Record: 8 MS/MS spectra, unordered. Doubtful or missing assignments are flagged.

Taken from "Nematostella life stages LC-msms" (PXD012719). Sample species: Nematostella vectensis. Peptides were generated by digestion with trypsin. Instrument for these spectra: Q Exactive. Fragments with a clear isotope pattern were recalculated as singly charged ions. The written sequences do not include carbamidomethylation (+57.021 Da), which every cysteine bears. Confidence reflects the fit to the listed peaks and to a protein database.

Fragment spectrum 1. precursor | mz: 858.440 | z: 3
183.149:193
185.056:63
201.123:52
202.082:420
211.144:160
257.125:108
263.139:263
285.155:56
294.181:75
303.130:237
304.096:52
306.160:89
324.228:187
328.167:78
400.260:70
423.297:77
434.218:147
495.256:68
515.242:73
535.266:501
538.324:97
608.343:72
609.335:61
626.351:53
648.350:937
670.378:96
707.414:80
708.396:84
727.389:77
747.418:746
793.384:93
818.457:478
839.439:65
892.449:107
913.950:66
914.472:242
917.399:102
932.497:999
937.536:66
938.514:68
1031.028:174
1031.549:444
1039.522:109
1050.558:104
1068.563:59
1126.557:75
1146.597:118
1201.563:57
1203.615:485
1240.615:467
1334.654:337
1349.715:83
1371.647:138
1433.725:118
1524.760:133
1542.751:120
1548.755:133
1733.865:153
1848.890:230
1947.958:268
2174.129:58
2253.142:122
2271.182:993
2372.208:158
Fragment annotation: 306.16 = y2 +MR; 434.22 = y3 +Q; 535.27 = y4 +T; 648.35 = y5 +L; 747.42 = y6 +V; 818.46 = y7 +A; 932.50 = y8 +N; 1146.60 = y10 +DV; 1203.62 = y11 +G; 1334.65 = y12 +M; 1433.73 = y13 +V; 1548.76 = y14 +D; 1733.87 = y16 +GK; 1848.89 = y17 +D; 1947.96 = y18 +V; 1031.03 = y19^2 +L; 2174.13 = y20 +I; 2271.18 = y21 +P; 202.08 = b2 +SN; 303.13 = b3 +T; 626.35 = b6 +PIL; 1542.75 = b15; 913.95 = b18^2 +VNA; 185.06 = b2-17; 495.26 = b5-18; 608.34 = b6-18; 707.41 = b7-18; 708.40 = b7-17; 183.15 = internal-PI-28; 211.14 = internal-PI; 285.16 = internal-VNA; 304.10 = internal-MGD; 324.23 = internal-PIL; 423.30 = internal-PILV; 538.32 = internal-PILVD
Putative peptide: SNTPILVDGKDVMGDVNAVLTQMR
Conf.: 99%
Next best: n/a

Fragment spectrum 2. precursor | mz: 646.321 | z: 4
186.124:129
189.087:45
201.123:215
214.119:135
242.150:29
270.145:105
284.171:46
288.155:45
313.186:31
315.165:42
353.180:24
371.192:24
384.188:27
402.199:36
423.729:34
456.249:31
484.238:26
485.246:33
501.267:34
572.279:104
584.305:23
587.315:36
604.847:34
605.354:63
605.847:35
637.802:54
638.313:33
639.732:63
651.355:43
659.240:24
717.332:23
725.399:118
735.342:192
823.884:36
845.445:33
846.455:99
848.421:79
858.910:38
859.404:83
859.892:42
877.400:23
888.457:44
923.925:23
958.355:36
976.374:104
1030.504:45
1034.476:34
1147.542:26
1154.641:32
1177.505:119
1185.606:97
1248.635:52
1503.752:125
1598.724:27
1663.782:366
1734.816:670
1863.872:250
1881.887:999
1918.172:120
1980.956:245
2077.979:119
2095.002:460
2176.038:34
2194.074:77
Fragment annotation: 284.17 = y2 +HK; 485.25 = y4 +SN; 572.28 = y5 +S; 735.34 = y6 +Y; 848.42 = y7 +I; 651.36 = y11^2; 1503.75 = y13 +SD; 1663.78 = y14 +C; 1881.89 = y16 +FA; 1980.96 = y17 +V; 2095.00 = y18 +N; 2194.07 = y19 +V; 201.12 = b2 +SL; 288.16 = b3 +S; 717.33 = y6-18; 823.88 = y14-17^2; 1863.87 = y16-18; 2077.98 = y18-17; 270.15 = b3-18; 371.19 = b4-18; 584.31 = b6-18; 186.12 = internal-VN-28; 189.09 = internal-ST; 214.12 = internal-VN; 313.19 = internal-VNV; 315.17 = internal-TVN; 402.20 = internal-STVN
Putative peptide: SLSTVNVFACSDRPTVIYSSNHK
Conf.: 99%
Next best: n/a

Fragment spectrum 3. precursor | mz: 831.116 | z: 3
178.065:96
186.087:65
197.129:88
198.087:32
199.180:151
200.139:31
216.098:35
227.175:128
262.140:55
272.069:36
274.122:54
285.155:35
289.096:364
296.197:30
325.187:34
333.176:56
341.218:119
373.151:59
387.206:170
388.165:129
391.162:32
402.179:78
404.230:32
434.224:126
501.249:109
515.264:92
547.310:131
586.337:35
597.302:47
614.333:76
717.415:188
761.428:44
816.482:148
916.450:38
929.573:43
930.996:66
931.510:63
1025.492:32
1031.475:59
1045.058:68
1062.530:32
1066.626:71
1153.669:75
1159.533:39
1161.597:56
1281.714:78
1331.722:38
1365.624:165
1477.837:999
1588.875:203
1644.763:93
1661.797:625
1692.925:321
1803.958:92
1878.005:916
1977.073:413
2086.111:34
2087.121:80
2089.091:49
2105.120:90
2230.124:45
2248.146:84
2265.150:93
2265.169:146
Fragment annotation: 262.14 = y2 +DK; 333.18 = y3 +A; 434.22 = y4 +T; 547.31 = y5 +L; 717.42 = y7 +GI; 816.48 = y8 +V; 929.57 = y9 +L; 1066.63 = y10 +H; 1281.71 = y12 +QS; 1477.84 = y14 +PV; 1692.93 = y16 +SQ; 1878.01 = y18 +GQ; 1977.07 = y19 +V; 2105.12 = y20 +Q; 2265.17 = y21 +C; 227.18 = b2 +IL; 387.21 = b3 +C; 515.26 = b4 +Q; 614.33 = b5 +V; 1588.88 = y15-17; 1803.96 = y17-17; 931.00 = y18-17^2; 2087.12 = y20-18; 2248.15 = y21-17; 597.30 = b5-17; 199.18 = a2; 586.34 = a5; 186.09 = internal-GQ; 197.13 = internal-PV; 198.09 = internal-QS-18; 216.10 = internal-QS; 274.12 = internal-LC; 285.16 = internal-QVG; 289.10 = internal-CQ; 325.19 = internal-QPV; 388.17 = internal-CQV; 402.18 = internal-LCQ; 501.25 = internal-LCQV
Putative peptide: ILCQVGQSQPVQSHLVGILTADK
Conf.: 99%
Next best: n/a

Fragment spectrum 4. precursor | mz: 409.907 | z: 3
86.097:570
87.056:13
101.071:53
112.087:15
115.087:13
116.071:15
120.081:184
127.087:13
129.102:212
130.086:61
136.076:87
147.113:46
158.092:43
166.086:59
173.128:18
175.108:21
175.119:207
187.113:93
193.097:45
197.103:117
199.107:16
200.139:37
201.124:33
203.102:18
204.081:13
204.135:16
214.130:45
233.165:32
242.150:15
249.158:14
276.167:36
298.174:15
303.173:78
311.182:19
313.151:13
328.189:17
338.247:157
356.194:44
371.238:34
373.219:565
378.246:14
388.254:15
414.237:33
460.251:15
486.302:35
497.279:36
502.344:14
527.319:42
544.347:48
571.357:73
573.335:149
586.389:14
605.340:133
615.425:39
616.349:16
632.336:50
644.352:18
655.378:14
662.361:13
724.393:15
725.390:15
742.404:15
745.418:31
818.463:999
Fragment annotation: 175.12 = y1 +R; 276.17 = y2 +T; 373.22 = y3 +P; 187.11 = y3^2; 486.30 = y4 +L; 573.34 = y5 +S; 200.14 = b2 +AK; 414.24 = b4 +VD; 527.32 = b5 +L; 655.38 = b6 +Q; 328.19 = b6^2; 742.40 = b7 +S; 158.09 = y1-17; 356.19 = y3-17; 199.11 = b4-17^2; 724.39 = b7-18; 725.39 = b7-17; 298.17 = internal-SLP; 86.10 = Imm-L/I; 101.07 = Imm-Q; 112.09 = Imm-R-17
Putative peptide: AKVDLQSLPTR
Conf.: 99%
Next best: n/a

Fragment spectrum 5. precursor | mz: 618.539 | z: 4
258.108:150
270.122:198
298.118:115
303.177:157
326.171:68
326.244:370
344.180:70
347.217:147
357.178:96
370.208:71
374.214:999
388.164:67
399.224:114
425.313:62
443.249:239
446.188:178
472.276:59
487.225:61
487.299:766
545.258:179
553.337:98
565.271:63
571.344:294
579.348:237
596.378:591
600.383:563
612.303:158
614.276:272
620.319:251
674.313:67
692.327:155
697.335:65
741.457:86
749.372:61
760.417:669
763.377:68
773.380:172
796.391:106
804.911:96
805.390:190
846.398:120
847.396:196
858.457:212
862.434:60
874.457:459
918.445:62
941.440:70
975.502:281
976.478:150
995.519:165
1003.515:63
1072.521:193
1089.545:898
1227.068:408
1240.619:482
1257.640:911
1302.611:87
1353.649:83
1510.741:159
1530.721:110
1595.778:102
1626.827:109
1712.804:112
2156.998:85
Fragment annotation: 697.34 = y11^2; 1530.72 = y12 +H; 847.40 = y13^2 +Y; 565.27 = y13^3; 2157.00 = y17; 298.12 = b2-17; 614.28 = p-17^4
Putative peptide: QWSNYVYHIEPDCDLKFEK
Conf.: 60%
Next best: n/a

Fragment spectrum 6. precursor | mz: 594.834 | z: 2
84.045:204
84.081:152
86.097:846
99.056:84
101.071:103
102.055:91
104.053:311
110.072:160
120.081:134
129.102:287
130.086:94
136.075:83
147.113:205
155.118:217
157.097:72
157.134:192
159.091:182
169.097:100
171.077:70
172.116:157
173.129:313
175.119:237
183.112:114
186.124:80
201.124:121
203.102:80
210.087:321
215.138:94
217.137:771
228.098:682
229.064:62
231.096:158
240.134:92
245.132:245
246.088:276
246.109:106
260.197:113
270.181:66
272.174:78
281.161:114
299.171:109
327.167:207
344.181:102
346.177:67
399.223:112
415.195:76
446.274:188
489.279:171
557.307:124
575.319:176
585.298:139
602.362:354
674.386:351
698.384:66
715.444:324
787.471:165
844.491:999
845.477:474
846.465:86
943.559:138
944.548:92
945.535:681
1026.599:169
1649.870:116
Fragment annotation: 147.11 = y1 +K; 260.20 = y2 +I; 446.27 = y3 +W; 575.32 = y4 +E; 674.39 = y5 +V; 787.47 = y6 +L; 844.49 = y7 +G; 943.56 = y8 +V; 246.11 = b3 +GST; 129.10 = y1-18; 130.09 = y1-17; 557.31 = y4-18; 1026.60 = y9-18; 228.10 = b3-18; 327.17 = b4-18; 270.18 = internal-VGL; 399.22 = internal-GLVE; 415.20 = internal-VEW; 84.05 = Imm-E-18; 84.08 = Imm-K-17; 86.10 = Imm-L/I; 102.06 = Imm-E; 159.09 = Imm-W
Putative peptide: GSTVGLVEWIK
Conf.: 99%
Next best: n/a

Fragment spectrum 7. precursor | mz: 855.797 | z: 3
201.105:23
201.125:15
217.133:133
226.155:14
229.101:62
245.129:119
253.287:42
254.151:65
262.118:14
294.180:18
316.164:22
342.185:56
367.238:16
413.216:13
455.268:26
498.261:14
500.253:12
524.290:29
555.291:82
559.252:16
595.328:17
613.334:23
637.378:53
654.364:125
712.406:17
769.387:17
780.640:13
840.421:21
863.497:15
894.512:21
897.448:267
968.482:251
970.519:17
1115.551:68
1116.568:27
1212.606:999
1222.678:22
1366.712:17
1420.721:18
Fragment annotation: 294.18 = y2 +FK; 555.29 = y5 +GGF; 654.36 = y6 +V; 769.39 = y7 +D; 840.42 = y8 +A; 897.45 = y9 +G; 968.48 = y10 +A; 1115.55 = y11 +F; 1212.61 = y12 +P; 500.25 = b5; 613.33 = b6 +I; 254.15 = b3-18; 595.33 = b6-18; 1222.68 = b13-18; 201.11 = internal-PM-28; 201.13 = internal-SI; 217.13 = internal-PF-28; 229.10 = internal-PM; 245.13 = internal-PF; 262.12 = internal-GGF; 316.16 = internal-PFA; 342.19 = internal-IPM; 455.27 = internal-IPMI; 559.25 = internal-PFAGAD
Putative peptide: ASIPMILSLGVTGLPFAGADVGGFFK
Conf.: 90%
Next best: n/a

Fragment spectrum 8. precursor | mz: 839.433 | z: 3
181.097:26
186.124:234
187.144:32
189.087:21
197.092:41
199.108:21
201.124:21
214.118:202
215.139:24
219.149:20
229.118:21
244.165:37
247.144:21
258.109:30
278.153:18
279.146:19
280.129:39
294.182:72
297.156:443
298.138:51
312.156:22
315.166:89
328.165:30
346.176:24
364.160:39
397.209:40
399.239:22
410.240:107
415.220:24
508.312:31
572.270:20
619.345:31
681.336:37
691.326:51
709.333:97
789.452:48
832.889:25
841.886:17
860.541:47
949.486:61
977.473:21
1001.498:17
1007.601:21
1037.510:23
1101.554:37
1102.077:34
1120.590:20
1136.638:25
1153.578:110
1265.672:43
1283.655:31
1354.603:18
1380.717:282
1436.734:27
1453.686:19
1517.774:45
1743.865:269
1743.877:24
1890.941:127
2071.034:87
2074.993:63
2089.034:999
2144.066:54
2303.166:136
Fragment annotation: 294.18 = y2 +FK; 508.31 = y4 +TL; 1120.59 = y10; 1283.66 = y11 +Y; 1380.72 = y12 +P; 1517.77 = y13 +H; 1743.87 = y15 +PE; 1890.94 = y16 +F; 2089.03 = y18 +PT; 1101.55 = y19^2 +I; 2303.17 = y20 +T; 214.12 = b2 +NV; 315.17 = b3 +T; 619.35 = y5-17; 2071.03 = y18-18; 197.09 = b2-17; 297.16 = b3-18; 298.14 = b3-17; 410.24 = b4-18; 186.12 = a2; 181.10 = internal-PT-18; 187.14 = internal-TI-28; 199.11 = internal-PT; 201.12 = internal-VT; 215.14 = internal-TI; 258.11 = internal-EQ; 328.17 = internal-PTF-18; 346.18 = internal-PTF; 364.16 = internal-PEH; 572.27 = internal-PTFPE; 709.33 = internal-PTFPEH
Putative peptide: NVTIPTFPEHPYGAEQVQTLFK
Conf.: 99%
Next best: n/a